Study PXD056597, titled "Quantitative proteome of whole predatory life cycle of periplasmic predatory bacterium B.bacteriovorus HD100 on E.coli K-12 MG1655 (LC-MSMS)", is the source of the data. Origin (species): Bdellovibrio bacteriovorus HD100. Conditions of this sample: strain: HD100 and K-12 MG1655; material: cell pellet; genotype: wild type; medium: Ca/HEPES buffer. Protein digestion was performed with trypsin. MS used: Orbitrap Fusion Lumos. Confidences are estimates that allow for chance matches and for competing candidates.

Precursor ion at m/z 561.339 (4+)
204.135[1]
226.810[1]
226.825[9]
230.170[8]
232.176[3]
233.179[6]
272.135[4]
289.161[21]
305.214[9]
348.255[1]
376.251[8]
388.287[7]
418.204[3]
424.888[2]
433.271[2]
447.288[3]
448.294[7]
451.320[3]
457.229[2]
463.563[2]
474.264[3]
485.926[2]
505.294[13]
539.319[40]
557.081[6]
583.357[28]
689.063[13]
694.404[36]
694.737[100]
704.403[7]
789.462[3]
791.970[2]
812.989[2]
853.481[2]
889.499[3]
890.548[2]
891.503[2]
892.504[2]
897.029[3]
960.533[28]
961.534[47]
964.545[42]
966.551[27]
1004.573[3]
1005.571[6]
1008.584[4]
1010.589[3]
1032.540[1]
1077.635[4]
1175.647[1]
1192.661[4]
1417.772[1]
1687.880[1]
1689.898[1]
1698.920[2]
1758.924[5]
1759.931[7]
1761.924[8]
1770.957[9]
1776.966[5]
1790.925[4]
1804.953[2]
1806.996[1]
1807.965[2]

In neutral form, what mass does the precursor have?
From (m/z − 1.00728) × 4 we get 2241.327 Da.

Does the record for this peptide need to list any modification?
Yes - a TMTpro tag on the N-terminus, a TMTpro tag on K4 and a TMTpro tag on K8.

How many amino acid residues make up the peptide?
It has 11 residues.

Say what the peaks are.
289.161 -> y2 +NR, 418.204 -> y3 +E, 964.545 -> y5 +NK[+304.2071], 1077.635 -> y6 +L, 539.319 -> y6 2+, 1192.661 -> y7 +D, 812.989 -> y8 2+ +K[+304.2071], 376.251 -> b1 +[+304.2071]-A, 505.294 -> b2 +E, 583.357 -> b5 2+ +IK[+304.2071]D, 272.135 -> y2-NH3, 474.264 -> y5-NH3 2+, 348.255 -> a1, 557.081 -> parent-NH3 4+, 305.214 -> cleaved tag

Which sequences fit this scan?
- [+304.2071]-AEIK[+304.2071]DLNK[+304.2071]ENR (confidence 99%)

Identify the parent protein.
Uncharacterized protein (Bd3730, Q6MH33), residues 100 to 110.